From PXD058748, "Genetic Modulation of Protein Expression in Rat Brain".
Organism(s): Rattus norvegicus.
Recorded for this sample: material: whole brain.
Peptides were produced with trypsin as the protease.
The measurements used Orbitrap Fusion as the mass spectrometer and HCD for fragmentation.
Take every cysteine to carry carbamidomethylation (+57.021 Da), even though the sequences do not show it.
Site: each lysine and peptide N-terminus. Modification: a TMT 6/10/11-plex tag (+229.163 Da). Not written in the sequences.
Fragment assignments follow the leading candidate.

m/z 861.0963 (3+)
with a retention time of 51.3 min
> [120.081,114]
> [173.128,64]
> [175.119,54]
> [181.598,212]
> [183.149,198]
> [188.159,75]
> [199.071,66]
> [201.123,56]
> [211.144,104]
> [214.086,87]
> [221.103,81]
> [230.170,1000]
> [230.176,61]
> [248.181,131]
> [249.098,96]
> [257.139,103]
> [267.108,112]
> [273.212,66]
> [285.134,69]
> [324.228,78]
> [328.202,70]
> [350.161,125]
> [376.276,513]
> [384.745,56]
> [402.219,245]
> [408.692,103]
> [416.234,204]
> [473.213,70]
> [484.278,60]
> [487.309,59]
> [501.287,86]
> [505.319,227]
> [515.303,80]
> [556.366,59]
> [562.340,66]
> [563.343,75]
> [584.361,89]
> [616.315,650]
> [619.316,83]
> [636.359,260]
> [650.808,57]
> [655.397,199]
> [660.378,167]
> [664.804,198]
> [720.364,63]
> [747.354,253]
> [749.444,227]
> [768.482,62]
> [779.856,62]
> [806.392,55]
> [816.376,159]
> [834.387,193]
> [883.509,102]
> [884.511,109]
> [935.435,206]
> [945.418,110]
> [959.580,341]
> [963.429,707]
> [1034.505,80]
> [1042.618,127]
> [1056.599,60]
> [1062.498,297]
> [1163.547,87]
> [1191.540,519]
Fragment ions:
230.17	tag ion
963.43	b7+
616.32	b4+
1191.54	b9+
376.28	y1+
959.58	y6+
1062.50	b8+
636.36	y3+
747.35	b5+
402.22	b2+
505.32	y2+
749.44	y4+
935.44	a7+
183.15	int. PI-CO
664.80	b10++
834.39	b6+
816.38	b6-H2O+
1042.62	y7-CH4SO+
120.08	F immonium
267.11	int. EH
945.42	b7-H2O+
211.14	int. PI
257.14	int. HF-CO
249.10	int. EH-H2O
1163.55	a9+
501.29	b3+
1034.51	a8+
324.23	int. PIL
285.13	int. HF
487.31	y2-H2O+
806.39	a6+
Hits:
1) GDVDMSEVEHFM(ox)PILMEK (very strong, 99%)
Calculated mass: 2580.2680 Da | Error: -0.3 ppm | Matched intensity: 72% | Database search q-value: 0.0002 | Source protein: AP-1 complex subunit mu-1 (Ap1m1, Q32Q06) | Organism: Rattus norvegicus | Measured neutral mass: 2580.267 Da